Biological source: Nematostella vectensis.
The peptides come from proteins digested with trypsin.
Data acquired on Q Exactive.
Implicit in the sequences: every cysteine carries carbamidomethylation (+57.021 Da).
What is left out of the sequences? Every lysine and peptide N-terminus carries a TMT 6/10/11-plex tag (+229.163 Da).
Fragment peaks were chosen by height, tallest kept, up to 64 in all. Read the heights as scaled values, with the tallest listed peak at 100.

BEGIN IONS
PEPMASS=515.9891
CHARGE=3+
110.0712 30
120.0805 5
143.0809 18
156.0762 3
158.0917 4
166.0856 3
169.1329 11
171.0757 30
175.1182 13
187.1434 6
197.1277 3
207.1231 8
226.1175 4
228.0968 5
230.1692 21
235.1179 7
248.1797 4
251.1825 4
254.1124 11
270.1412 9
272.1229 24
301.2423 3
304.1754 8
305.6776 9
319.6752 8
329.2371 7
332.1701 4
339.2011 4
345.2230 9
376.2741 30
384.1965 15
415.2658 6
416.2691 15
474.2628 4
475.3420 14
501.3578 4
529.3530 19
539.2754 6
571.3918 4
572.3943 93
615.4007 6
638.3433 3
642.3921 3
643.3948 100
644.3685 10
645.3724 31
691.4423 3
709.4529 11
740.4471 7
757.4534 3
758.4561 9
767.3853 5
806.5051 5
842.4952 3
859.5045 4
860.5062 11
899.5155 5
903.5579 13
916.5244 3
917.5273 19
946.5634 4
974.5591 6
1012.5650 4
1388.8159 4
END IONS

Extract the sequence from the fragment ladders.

The precursor m/z of 515.9891 at charge 3+ translates to a neutral mass of 1544.945 Da.

The y ions, taken from the C-terminus, build up from water plus a proton (19.018):
y1 376.2741: +357.2563 = K(+229.16)
y2 475.3420: +99.0679 = V
y3 572.3943: +97.0523 = P
y4 709.4529: +137.0586 = H
y5 806.5051: +97.0522 = P
y6 903.5579: +97.0528 = P
Step from the final y ion to the whole peptide (MH+): 642.39 = a stretch of undetermined residues

b ladder, read from the N-terminal end, beginning with a proton (1.007):
b1 329.2371: +328.2298 = V with the terminal +229.16
b2 416.2691: +87.0320 = S
b3 529.3530: +113.0839 = L/I
b4 643.3948: +114.0418 = N
b5 740.4471: +97.0523 = P
b7 974.5591: +234.1120 = possibly A + Y, or F + S, or H + P (order not shown)
What is left from the last b ion to MH+ less water: 553.38 = a stretch of undetermined residues

The match is VSINPPHPVK (calculated mass 1544.944 Da). The steps do not tell L from I, so the letters chosen there are not shown by the ladders.

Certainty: confident
Assigned peaks:
m/z 643.3948: b4
m/z 572.3943: y3
m/z 376.2741: y1
m/z 110.0712: imm(H)
m/z 230.1692: whole tag
m/z 529.3530: b3
m/z 416.2691: b2
m/z 475.3420: y2
m/z 903.5579: y6
m/z 709.4529: y4
m/z 169.1329: int. PV-CO
m/z 207.1231: int. PH-CO
m/z 235.1179: int. PH
m/z 329.2371: b1
m/z 740.4471: b5
m/z 615.4007: a4
m/z 974.5591: b7
m/z 806.5051: y5
m/z 946.5634: a7
m/z 501.3578: a3
m/z 332.1701: int. PPH
m/z 691.4423: y4-H2O
m/z 301.2423: a1
m/z 197.1277: int. PV